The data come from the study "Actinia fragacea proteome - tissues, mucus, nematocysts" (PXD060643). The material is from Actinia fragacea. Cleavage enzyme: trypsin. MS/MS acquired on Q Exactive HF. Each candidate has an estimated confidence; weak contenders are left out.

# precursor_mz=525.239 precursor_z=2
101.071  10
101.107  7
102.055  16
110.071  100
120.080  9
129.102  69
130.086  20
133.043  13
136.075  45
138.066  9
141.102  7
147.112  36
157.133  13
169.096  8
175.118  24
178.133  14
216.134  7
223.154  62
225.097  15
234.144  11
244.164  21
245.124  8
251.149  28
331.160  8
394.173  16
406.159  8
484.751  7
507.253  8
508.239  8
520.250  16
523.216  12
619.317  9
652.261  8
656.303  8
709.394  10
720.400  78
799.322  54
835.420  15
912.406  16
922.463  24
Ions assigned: 147.112 -> y1, 234.144 -> y2, 394.173 -> y3, 523.216 -> y4, 652.261 -> y5, 799.322 -> y6, 912.406 -> y7, 251.149 -> b2, 656.303 -> b5, 129.102 -> y1-H2O, 130.086 -> y1-NH3, 216.134 -> y2-H2O, 223.154 -> a2, 406.159 -> internal FEE, 101.107 -> imm. K, 102.055 -> imm. E, 110.071 -> imm. H, 120.080 -> imm. F, 133.043 -> imm. C(cam)
Interpretation: HIFEEC[Carbamidomethyl]SK (confident)
Mods: carbamidomethylation on C6
Elemental formula: C45H68N12O15S
Theoretical neutral mass: 1048.4648 Da
Matched intensity: 58%
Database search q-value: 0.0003
Order taken from the database: none